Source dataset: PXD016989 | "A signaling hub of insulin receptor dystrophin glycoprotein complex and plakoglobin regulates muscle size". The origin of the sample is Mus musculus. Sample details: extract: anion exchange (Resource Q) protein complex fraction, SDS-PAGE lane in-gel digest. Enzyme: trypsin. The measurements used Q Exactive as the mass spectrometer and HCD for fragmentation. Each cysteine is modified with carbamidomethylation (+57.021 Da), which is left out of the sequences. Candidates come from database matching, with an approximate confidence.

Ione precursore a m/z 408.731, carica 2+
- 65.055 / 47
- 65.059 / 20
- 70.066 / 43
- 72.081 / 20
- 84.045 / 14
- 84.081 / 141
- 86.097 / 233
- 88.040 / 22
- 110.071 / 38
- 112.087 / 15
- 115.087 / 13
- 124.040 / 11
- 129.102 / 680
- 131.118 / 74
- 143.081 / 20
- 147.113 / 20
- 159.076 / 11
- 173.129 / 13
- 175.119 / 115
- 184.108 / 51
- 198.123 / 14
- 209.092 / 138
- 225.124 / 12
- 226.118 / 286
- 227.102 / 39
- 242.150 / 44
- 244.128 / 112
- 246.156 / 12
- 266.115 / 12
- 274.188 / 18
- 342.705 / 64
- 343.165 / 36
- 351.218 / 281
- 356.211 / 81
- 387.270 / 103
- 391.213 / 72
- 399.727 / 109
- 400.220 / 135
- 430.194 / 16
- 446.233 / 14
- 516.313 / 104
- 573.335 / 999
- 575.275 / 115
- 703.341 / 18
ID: DKGEIVR (confidence 80%); alternatively DKGEVIR (confidence 10%)
Another sequence also explains some of the peaks.
Measured neutral mass: 815.447 Da
Interpreted peaks for the leading candidate: 72.08 = immonium V, 84.05 = immonium E-H2O, 84.08 = immonium K-NH3, 86.10 = immonium L/I, 88.04 = a1, 112.09 = immonium R-NH3, 175.12 = y1, 226.12 = b2-H2O, 227.10 = b2-NH3, 244.13 = b2, 274.19 = y2, 342.71 = y6-NH3 2+, 351.22 = y6 2+, 387.27 = y3, 399.73 = precursor-H2O 2+, 400.22 = precursor-NH3 2+, 430.19 = b4, 516.31 = y4, 573.34 = y5